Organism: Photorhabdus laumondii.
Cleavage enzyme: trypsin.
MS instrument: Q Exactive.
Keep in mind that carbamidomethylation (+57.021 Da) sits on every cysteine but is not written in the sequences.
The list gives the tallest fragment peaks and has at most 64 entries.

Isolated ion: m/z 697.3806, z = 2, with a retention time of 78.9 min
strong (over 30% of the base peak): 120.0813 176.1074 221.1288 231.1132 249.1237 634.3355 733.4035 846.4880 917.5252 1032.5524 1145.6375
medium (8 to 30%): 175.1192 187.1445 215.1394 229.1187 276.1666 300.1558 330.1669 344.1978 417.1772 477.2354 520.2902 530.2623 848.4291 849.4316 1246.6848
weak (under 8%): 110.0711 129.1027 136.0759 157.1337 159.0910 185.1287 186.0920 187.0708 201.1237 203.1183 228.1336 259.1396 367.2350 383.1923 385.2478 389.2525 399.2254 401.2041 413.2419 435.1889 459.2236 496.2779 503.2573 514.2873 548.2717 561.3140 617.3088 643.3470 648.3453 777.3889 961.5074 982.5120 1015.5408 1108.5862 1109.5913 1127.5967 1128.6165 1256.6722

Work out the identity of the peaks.
m/z 120.08: imm. F
m/z 157.13: int. AL-CO
m/z 175.12: y1
m/z 185.13: int. AL
m/z 187.07: int. DA
m/z 187.14: int. TI-CO
m/z 201.12: int. ID-CO
m/z 215.14: int. TI
m/z 221.13: a2
m/z 229.12: int. ID
m/z 231.11: b2-H2O
m/z 249.12: b2
m/z 259.14: y2-NH3
m/z 276.17: y2
m/z 300.16: int. IDA
m/z 330.17: int. TID
m/z 344.20: b3-H2O
m/z 389.25: y3
m/z 399.23: int. DALV
m/z 401.20: int. TIDA
m/z 413.24: int. IDAL
m/z 459.22: b4-H2O
m/z 477.24: b4
m/z 520.29: y4
m/z 530.26: b5-H2O
m/z 548.27: b5
m/z 617.31: y5-NH3
m/z 634.34: y5
m/z 643.35: b6-H2O
m/z 733.40: y6
m/z 846.49: y7
m/z 917.53: y8
m/z 1032.55: y9
m/z 1128.62: y10-NH3
m/z 1145.64: y10
m/z 1246.68: y11

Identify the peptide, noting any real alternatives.
1) FTIDALVNMLTR | 99%
Likely co-fragmented peptide: NFTLHLIESAIAESWVTR (3+), giving y4 561.31, y5 648.35, y6 777.39, y7 848.43, y8 961.51